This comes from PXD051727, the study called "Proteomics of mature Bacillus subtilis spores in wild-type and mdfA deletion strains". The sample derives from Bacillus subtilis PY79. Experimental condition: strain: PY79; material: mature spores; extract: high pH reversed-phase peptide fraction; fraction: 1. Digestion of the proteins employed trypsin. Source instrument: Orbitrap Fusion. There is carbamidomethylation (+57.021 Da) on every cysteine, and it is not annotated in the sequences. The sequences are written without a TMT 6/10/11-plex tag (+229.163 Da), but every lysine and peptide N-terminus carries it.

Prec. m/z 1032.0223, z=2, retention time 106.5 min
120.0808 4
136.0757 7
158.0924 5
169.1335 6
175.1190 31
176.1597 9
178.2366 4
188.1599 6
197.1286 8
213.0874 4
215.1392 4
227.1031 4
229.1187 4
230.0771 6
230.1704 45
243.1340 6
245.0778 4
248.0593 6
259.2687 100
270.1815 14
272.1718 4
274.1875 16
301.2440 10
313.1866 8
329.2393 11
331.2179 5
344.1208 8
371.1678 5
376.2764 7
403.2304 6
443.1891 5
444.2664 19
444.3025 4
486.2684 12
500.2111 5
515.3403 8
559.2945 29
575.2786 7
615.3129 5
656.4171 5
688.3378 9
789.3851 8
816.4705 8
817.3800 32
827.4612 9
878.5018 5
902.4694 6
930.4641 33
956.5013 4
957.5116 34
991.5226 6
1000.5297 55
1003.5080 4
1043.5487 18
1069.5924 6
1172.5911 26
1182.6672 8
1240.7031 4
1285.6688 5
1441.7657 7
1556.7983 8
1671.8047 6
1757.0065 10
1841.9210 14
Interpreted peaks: y1+ 175.1190, y2+ 274.1875, y3+ 403.2304, b1+ 329.2393, b2+ 444.2664, b3+ 559.2945, b4+ 688.3378, b5+ 817.3800, b6+ 930.4641, b7+ 1043.5487, b8+ 1172.5911, b9+ 1285.6688, y1-NH3+ 158.0924, y4-CH4SO+ 486.2684, y5-CH4SO+ 615.3129, y7-CH4SO+ 827.4612, y8-CH4SO+ 956.5013, y9-CH4SO+ 1069.5924, a1+ 301.2440, a5+ 789.3851, a6+ 902.4694, cleaved tag 230.1704
Proposed sequence: VDDEELLELVEM[Oxidation]EVR
Confidence in the match: 99%
PTMs: oxidation on M12
Elemental formula: C85[13C]4H148N19[15N]O33S
Error: -2.1 ppm
Measured neutral mass: 2062.030 Da
Cleavage: one end was not made by the enzyme
Residues the ladder does not order: V10-M12